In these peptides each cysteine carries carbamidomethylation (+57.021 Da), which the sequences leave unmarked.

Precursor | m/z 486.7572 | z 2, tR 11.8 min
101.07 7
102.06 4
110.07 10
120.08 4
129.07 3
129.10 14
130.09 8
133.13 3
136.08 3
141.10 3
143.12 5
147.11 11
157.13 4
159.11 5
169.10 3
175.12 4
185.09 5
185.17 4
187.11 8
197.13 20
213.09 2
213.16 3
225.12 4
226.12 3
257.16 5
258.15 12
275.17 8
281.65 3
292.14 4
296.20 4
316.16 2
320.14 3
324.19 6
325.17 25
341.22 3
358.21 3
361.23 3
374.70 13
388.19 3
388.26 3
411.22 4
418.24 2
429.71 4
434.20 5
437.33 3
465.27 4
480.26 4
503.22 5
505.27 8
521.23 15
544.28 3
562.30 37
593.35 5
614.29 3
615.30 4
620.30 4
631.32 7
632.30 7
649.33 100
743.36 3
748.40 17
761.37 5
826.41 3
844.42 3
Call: (pyro)-QIVSGSRDK (prob. 0.99)
Modifications: cyclisation to pyroglutamate on the N-terminus | Elemental formula: C40H69N13O15 | Monoisotopic mass: 971.5036 Da | Mass error: -3.9 ppm | Bond coverage: 6 of 8 | From protein: Small ribosomal subunit protein RACK1 (RACK1, P63244) | Residues: 119-127 | Organism: Homo sapiens | Order not shown by the fragments: Q1-I2, R7-D8
What each peak is: 101.07 -> Imm-Q; 129.10 -> y1-H2O; 130.09 -> y1-NH3; 147.11 -> y1; 159.11 -> internal VS-CO; 169.10 -> internal VS-H2O; 185.17 -> internal IV-CO; 187.11 -> internal VS; 197.13 -> a2; 213.16 -> internal IV; 225.12 -> b2; 281.65 -> y5++; 296.20 -> a3; 316.16 -> y6-H2O++; 324.19 -> b3; 325.17 -> y6++; 374.70 -> y7++; 388.19 -> internal SGSR; 411.22 -> b4; 418.24 -> y3; 505.27 -> y4; 544.28 -> y5-H2O; 562.30 -> y5; 631.32 -> y6-H2O; 632.30 -> y6-NH3; 649.33 -> y6; 748.40 -> y7; 826.41 -> b8

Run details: Origin (species): Homo sapiens. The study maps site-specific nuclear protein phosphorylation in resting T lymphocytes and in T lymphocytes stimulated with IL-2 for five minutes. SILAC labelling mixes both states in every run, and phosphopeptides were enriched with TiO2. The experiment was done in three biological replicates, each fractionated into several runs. Recorded for this sample: material: T lymphocyte nuclei; silac mix: resting vs IL-2 stimulated 5 min. The digestion used trypsin. Fragmentation used: HCD.